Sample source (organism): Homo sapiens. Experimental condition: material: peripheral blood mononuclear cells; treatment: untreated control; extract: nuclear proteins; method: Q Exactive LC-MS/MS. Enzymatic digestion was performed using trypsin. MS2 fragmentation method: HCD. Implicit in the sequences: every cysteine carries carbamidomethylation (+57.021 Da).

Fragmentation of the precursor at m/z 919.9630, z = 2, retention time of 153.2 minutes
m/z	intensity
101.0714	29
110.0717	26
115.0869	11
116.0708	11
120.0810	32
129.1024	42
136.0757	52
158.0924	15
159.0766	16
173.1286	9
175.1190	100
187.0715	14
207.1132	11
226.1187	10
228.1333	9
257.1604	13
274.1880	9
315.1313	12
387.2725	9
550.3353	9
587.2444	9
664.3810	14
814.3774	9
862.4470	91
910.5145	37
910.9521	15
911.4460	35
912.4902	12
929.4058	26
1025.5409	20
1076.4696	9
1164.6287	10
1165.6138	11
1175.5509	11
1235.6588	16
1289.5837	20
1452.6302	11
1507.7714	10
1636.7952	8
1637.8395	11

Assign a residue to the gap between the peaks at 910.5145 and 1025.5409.
gap=115.0264; residue=aspartate (D); residue mass=115.0269

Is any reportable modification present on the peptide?
None to report.

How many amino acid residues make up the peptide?
16 residues.

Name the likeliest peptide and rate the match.
DAQSNAARDFVNYLVR (0.99)

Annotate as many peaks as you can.
101.0714: immonium Q, 120.0810: immonium F, 136.0757: immonium Y, 158.0924: y1-NH3, 159.0766: a2, 175.1190: y1, 187.0715: b2, 257.1604: y2-NH3, 274.1880: y2, 315.1313: b3, 387.2725: y3, 550.3353: y4, 587.2444: b6, 664.3810: y5, 814.3774: b8, 862.4470: y15++, 910.5145: y7, 910.9521: precursor-H2O++, 911.4460: precursor-NH3++, 929.4058: b9, 1025.5409: y8, 1076.4696: b10, 1164.6287: y9-NH3, 1175.5509: b11, 1235.6588: y10-NH3, 1289.5837: b12, 1452.6302: b13, 1507.7714: y13-NH3

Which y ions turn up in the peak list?
y1, y2, y3, y4, y5, y7, y8 and y15.

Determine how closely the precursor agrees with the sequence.
With a calculated m/z of 919.9608, the error comes to +2.4 ppm.